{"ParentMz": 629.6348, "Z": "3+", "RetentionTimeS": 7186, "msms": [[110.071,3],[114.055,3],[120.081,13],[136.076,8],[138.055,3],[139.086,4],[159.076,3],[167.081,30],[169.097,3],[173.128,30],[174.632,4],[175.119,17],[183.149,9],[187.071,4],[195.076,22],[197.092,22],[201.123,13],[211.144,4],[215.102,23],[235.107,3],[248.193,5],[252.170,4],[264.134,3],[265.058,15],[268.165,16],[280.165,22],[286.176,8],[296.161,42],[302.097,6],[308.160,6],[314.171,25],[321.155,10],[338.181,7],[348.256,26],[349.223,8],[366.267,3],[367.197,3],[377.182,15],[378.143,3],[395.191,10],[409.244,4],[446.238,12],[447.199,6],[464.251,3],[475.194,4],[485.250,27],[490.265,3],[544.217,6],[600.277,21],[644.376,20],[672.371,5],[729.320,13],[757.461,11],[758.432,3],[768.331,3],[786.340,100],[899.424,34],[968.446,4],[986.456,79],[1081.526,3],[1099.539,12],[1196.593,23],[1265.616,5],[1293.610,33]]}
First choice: (+42.01)-ATVIPS(+79.97)PLSLGEDFYR (prob. 99%)
Mods: acetylation on the N-terminus and phosphorylation on S6 | Molecular formula: C83H128N19O29P | Precursor mass error: -2.0 ppm | Intensity explained: 67% | Measured neutral mass: 1885.883 Da | Residues whose order the peaks leave open: I4-S6
Fragment assignments:
114.055: b(1)
120.081: imm(F)
136.076: imm(Y)
159.076: internal GE-CO
173.128: internal TV-CO
175.119: y(1)
183.149: internal IP-CO
187.071: internal GE
197.092: b(2)-H2O
201.123: internal TV
211.144: internal IP
215.102: b(2)
265.058: internal PS(+79.97)
286.176: a(3)
296.161: b(3)-H2O
302.097: internal GED
314.171: b(3)
321.155: y(2)-NH3
338.181: y(2)
378.143: internal IPS(+79.97)
409.244: b(4)-H2O
475.194: internal IPS(+79.97)P
485.250: y(3)
600.277: y(4)
729.320: y(5)
768.331: y(6)-H2O
786.340: y(6)
899.424: y(7)
968.446: y(8)-H2O
986.456: y(8)
1081.526: y(9)-H2O
1099.539: y(9)
1196.593: y(10)
1265.616: y(11)-H3PO4

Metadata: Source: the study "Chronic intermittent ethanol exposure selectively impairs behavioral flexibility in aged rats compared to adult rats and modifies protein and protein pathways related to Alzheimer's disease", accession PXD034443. The sample is from Rattus norvegicus. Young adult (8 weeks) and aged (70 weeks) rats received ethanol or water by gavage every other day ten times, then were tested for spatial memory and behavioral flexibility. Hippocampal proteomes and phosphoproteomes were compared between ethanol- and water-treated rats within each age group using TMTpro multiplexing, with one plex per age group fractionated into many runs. Peptides were generated by digestion with trypsin. Measurements were performed with Q Exactive HF as the instrument.